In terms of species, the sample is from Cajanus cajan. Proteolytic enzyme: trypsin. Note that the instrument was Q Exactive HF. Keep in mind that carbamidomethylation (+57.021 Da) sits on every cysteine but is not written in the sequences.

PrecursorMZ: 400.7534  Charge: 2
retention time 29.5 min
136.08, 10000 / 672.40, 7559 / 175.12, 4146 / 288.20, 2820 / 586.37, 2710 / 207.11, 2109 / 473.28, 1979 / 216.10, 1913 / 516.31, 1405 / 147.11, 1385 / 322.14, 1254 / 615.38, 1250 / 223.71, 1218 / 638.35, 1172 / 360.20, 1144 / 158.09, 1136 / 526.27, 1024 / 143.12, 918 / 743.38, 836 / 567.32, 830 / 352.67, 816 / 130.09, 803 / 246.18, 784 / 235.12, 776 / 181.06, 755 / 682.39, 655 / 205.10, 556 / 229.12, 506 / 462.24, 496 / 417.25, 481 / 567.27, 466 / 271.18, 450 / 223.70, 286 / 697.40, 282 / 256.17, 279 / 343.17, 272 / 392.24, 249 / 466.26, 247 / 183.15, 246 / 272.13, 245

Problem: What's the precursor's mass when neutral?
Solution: The expression (m/z − 1.00728) × 2 evaluates to 799.492 Da.

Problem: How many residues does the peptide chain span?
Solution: Length: 7 residues.

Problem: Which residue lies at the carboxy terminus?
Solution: R, arginine.

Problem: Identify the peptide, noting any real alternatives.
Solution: KGVVELR
Match probability: 0.99

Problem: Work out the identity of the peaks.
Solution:
y1	175.12
y2	288.20
y3	417.25
y4	516.31
y5	615.38
y6	672.40
y1-NH3	158.09
y2-NH3	271.18
prec-NH3 2+	392.24
int(GVV)	256.17